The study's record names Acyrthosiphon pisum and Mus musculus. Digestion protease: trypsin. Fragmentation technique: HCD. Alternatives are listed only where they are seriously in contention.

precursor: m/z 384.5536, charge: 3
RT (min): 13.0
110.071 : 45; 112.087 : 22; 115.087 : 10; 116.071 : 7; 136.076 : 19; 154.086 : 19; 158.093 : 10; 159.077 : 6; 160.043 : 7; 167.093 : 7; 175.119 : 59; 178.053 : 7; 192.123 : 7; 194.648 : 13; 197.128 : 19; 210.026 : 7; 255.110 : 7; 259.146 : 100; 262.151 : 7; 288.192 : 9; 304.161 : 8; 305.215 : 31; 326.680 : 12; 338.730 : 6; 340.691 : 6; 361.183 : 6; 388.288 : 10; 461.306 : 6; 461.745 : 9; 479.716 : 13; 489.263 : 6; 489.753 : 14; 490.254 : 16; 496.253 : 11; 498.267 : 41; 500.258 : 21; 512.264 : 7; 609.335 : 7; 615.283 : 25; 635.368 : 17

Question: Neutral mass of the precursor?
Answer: 1150.639 Da, i.e. (m/z − 1.00728) × 3.

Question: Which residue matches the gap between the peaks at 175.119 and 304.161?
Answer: The interval measures 129.042 and matches glutamate (E), residue mass 129.043.

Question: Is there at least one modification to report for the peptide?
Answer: Yes. To be listed: a TMTpro tag on K2.

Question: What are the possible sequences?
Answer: SK[TMTpro]DGRER
Confidence: 0.85
Runners-up: n/a

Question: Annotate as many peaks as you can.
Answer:
m/z 112.087: imm(R-NH3)
m/z 158.093: y1-NH3
m/z 175.119: y1
m/z 259.146: y4++
m/z 304.161: y2
m/z 305.215: intact tag
m/z 500.258: y4-NH3
m/z 615.283: y5-NH3
m/z 635.368: b3

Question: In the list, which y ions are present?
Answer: y1, y2 and y4.

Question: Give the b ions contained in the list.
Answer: b3.

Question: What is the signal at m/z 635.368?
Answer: Assignment for m/z 635.368: b3, i.e. the first 3 residues (SKD), charge 1+.

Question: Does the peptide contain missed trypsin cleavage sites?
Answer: missed=2; after K2 and R5.